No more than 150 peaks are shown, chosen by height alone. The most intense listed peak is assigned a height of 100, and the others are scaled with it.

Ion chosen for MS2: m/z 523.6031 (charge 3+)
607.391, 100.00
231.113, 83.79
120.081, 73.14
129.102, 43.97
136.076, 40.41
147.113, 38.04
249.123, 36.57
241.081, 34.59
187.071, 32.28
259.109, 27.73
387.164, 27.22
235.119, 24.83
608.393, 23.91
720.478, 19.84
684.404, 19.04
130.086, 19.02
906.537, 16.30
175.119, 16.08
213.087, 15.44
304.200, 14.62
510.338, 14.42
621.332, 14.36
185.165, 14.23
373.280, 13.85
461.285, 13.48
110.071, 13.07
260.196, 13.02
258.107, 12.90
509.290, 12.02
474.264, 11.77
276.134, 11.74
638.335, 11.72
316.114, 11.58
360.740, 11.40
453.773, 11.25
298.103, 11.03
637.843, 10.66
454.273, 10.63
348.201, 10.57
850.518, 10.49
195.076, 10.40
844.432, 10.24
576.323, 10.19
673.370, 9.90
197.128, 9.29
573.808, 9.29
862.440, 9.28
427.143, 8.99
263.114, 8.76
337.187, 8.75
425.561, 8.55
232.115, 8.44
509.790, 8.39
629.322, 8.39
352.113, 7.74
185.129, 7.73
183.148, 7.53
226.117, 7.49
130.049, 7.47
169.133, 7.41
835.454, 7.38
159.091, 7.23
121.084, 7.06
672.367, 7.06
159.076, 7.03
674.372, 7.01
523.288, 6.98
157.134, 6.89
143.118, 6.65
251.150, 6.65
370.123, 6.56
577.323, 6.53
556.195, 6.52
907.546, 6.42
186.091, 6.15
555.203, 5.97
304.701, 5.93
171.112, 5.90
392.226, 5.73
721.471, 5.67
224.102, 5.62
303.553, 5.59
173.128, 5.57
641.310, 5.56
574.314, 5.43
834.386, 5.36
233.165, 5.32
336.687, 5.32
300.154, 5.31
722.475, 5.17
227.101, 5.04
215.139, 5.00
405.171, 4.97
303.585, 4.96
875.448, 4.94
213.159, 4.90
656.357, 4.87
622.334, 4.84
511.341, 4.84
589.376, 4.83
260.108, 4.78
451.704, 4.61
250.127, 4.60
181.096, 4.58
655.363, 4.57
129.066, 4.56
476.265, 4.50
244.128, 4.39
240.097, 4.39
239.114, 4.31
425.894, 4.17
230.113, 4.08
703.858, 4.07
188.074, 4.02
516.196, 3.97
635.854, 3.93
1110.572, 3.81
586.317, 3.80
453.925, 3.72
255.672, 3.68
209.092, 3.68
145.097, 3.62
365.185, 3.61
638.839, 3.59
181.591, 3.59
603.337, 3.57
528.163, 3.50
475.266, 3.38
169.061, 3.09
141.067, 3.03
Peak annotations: y5 at 607.391; immonium F at 120.081; y1-H2O at 129.102; y1 at 147.113; a2 at 249.123; b2-H2O at 259.109; b3-H2O at 387.164; y5 13C at 608.393; y6 at 720.478; y1-NH3 at 130.086; y8 at 906.537; y5 2+ at 304.200; y4 at 510.338; y3 at 373.280; int. LPHL at 461.285; immonium H at 110.071; y2 at 260.196; y9-H2O 2+ at 509.290; y11-NH3 2+ at 638.335; int. EEG at 316.114; y6 2+ at 360.740; y8 2+ at 453.773; int. EEG-H2O at 298.103; y11-H2O 2+ at 637.843; y8 2+ 13C at 454.273; int. LPH at 348.201; y10-H2O 2+ at 573.808; y9-H2O 2+ 13C at 509.790; immonium F 13C at 121.084; y8 13C at 907.546; y5 2+ 13C at 304.701; y10-H2O 2+ 13C at 574.314; int. GEL at 300.154; y4 13C at 511.341; a2 13C at 250.127; y4 2+ at 255.672; y11-NH3 2+ 13C at 638.839
Hits:
* EFQEEGELPHLLK: very likely
Chemical formula: C71H109N17O23 | Intensity explained: 46% | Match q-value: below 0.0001 | Protein: Cytochrome P450 family 4 subfamily A member 59 (CYP4A11, A0ABI0NZF4) | Protein's organism: Bos taurus | Stretches of unproven order: E1-E5, G6-E7

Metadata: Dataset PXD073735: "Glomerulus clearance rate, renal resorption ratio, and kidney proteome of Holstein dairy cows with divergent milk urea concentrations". Sample: Bos taurus. Sample conditions: strain: German Holstein; material: kidney cortex and medulla; medium: total mixed ration, 15% crude protein. Enzyme: trypsin. What were the spectra measured on? Q Exactive HF.